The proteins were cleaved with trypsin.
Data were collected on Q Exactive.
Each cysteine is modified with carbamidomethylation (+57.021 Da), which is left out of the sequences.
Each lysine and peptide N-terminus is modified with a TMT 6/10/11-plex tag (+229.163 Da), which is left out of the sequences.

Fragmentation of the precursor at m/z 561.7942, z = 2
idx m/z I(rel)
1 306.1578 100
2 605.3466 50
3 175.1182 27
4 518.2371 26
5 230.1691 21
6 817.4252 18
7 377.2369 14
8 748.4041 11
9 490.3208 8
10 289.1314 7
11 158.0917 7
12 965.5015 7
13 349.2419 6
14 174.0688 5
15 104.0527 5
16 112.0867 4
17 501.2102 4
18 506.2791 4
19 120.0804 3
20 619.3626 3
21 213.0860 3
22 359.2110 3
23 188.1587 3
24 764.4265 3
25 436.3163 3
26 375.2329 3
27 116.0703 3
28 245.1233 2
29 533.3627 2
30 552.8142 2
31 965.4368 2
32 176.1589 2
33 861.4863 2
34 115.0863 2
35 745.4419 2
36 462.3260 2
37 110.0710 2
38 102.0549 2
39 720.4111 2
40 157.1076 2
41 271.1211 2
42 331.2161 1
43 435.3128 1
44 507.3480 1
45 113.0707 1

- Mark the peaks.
  104.05 -> imm. M, 112.09 -> imm. R-NH3, 120.08 -> imm. F, 157.11 -> y1-H2O, 158.09 -> y1-NH3, 175.12 -> y1, 213.09 -> DP internal, 230.17 -> whole tag, 289.13 -> y2-NH3, 306.16 -> y2, 349.24 -> a1, 377.24 -> b1, 462.33 -> a2, 490.32 -> b2, 501.21 -> y4-NH3, 518.24 -> y4, 605.35 -> b3, 817.43 -> b5

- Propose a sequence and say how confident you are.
  1. FLDPDMR: 0.99

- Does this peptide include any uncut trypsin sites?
  No site was missed.

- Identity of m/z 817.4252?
  The signal at m/z 817.4252 corresponds to b5, namely the first 5 residues (FLDPD), charge 1+.